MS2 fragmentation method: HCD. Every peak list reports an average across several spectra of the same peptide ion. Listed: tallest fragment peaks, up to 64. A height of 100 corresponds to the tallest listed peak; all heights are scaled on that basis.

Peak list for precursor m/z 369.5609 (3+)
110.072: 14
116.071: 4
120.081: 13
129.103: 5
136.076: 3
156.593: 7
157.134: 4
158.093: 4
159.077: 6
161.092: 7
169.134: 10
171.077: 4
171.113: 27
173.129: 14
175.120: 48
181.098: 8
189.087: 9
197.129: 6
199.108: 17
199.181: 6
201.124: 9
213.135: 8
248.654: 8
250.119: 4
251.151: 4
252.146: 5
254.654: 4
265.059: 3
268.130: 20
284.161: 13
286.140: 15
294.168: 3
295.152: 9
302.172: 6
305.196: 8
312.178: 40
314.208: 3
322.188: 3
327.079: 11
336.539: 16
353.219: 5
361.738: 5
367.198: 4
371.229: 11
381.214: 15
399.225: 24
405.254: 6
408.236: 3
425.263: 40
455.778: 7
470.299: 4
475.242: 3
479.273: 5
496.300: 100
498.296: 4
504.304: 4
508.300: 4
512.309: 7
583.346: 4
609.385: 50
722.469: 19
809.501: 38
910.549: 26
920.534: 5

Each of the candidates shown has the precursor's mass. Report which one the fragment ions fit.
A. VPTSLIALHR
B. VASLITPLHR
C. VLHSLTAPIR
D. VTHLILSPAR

Option A. Matching b and y ions: 18 for A, 8 for B, 2 for C and 3 for D.

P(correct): 0.99
Fragment matches: 110.072 (Imm-H), 156.593 (y2^2), 158.093 (y1-NH3), 161.092 (int(TS-CO)), 169.134 (a2), 171.077 (int(TS-H2O)), 171.113 (int(PT-CO)), 173.129 (int(SL-CO)), 175.120 (y1), 181.098 (int(PT-H2O)), 189.087 (int(TS)), 197.129 (b2), 199.108 (int(PT)), 201.124 (int(SL)), 213.135 (y3^2), 248.654 (y4^2), 251.151 (int(LH)), 268.130 (int(PTS-H2O)), 284.161 (int(TSL-H2O)), 286.140 (int(PTS)), 294.168 (y2-H2O), 295.152 (y2-NH3), 302.172 (int(TSL)), 305.196 (y5^2), 312.178 (y2), 314.208 (int(SLI)), 322.188 (int(ALH)), 336.539 (y9^3), 361.738 (y6^2), 367.198 (b4-H2O), 399.225 (int(PTSL)), 405.254 (y7^2), 408.236 (y3-NH3), 425.263 (y3), 455.778 (y8^2), 470.299 (a5), 479.273 (y4-NH3), 496.300 (y4), 498.296 (b5), 504.304 (y9^2), 512.309 (int(PTSLI)), 583.346 (int(PTSLIA)), 609.385 (y5), 722.469 (y6), 809.501 (y7), 910.549 (y8)